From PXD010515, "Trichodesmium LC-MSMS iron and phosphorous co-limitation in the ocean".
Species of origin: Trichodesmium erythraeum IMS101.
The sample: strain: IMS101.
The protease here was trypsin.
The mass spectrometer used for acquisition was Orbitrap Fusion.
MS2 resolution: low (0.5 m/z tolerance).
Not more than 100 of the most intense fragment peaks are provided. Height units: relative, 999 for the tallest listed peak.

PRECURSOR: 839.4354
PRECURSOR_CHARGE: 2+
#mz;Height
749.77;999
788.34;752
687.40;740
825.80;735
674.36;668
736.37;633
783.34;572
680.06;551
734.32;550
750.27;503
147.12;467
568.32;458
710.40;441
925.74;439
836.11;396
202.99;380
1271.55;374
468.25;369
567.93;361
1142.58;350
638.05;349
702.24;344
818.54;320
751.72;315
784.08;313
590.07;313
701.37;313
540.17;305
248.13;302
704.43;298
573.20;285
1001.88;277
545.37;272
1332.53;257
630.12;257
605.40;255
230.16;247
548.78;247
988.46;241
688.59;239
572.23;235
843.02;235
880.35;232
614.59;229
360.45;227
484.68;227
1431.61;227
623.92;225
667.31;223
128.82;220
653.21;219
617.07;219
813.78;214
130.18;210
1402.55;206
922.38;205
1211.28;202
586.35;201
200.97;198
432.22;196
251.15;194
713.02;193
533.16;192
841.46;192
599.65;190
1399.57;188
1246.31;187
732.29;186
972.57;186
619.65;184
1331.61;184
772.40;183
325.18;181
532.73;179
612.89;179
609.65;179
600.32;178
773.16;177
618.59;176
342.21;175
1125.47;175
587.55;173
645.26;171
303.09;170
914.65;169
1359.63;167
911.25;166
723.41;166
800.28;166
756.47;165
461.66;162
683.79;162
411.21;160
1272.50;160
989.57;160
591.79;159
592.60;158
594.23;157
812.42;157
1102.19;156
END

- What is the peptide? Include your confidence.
  1. FMQETERPVQIATK (prob. 99%)

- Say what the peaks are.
  y(1) (147.12), y(2) (248.13), y(4) (432.22), y(7) (756.47), y(10) (1142.58), y(11) (1271.55), y(12) (1399.57), b(7) (922.38), b(11) (1359.63), y(2)-H2O (230.16), a(2) (251.15), y(11) isotope (1272.50)